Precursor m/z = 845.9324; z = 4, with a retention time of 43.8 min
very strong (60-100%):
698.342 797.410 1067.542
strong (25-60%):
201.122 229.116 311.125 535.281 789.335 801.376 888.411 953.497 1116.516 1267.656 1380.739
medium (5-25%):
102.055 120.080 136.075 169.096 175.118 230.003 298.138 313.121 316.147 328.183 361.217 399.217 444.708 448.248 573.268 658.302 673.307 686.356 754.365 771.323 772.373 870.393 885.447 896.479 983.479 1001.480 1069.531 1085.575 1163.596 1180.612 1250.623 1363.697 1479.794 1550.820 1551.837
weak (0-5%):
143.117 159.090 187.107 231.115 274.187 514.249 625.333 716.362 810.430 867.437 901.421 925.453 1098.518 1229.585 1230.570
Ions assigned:
m/z 175.118: y1 +R
m/z 274.187: y2 +V
m/z 361.217: y3 +S
m/z 448.248: y4 +S
m/z 535.281: y5 +S
m/z 698.342: y6 +Y
m/z 797.410: y7 +V
m/z 896.479: y8 +V
m/z 953.497: y9 +G
m/z 1067.542: y10 +N
m/z 1180.612: y11 +L
m/z 1267.656: y12 +S
m/z 1380.739: y13 +I
m/z 1479.794: y14 +V
m/z 187.107: b2 +VS
m/z 316.147: b3 +E
m/z 514.249: b5 +PT
m/z 658.302: b7 +GS
m/z 789.335: b8 +M
m/z 888.411: b9 +V
m/z 1001.480: b10 +I
m/z 1116.516: b11 +D
m/z 1229.585: b12 +I
m/z 1163.596: y11-17
m/z 1250.623: y12-17
m/z 625.333: y12-18^2
m/z 1363.697: y13-17
m/z 169.096: b2-18
m/z 298.138: b3-18
m/z 771.323: b8-18
m/z 870.393: b9-18
m/z 983.479: b10-18
m/z 1098.518: b11-18
m/z 201.122: internal IS
m/z 229.116: internal ID
m/z 231.115: internal MV
m/z 328.183: internal VID
m/z 573.268: internal PTGSMV
m/z 102.055: immonium E
m/z 136.075: immonium Y
Call: VSEPTGSMVIDIGGGTTEVAVISLNGVVYSSSVR (prob. 90%)
Modified residues: none
Error: -5.2 ppm
Intensity explained: 77%
Cleavages seen: 23 of 33
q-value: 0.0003
Protein: Cell shape-determining protein MreB (mreB, H9L4S9)
Position in protein: 155-188
Protein's organism: Vibrio cholerae

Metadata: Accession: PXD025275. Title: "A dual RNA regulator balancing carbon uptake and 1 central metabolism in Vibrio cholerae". Organism of origin: Vibrio cholerae O1 biovar El Tor str. N16961. The sample: material: cell lysate immunoprecipitate; genotype: wild type with empty vector control; treatment: anti-FLAG pull-down; medium: LB; time: mid-log phase. enzyme=trypsin. The mass spectrometer used was Q Exactive Plus, with HCD as the fragmentation method.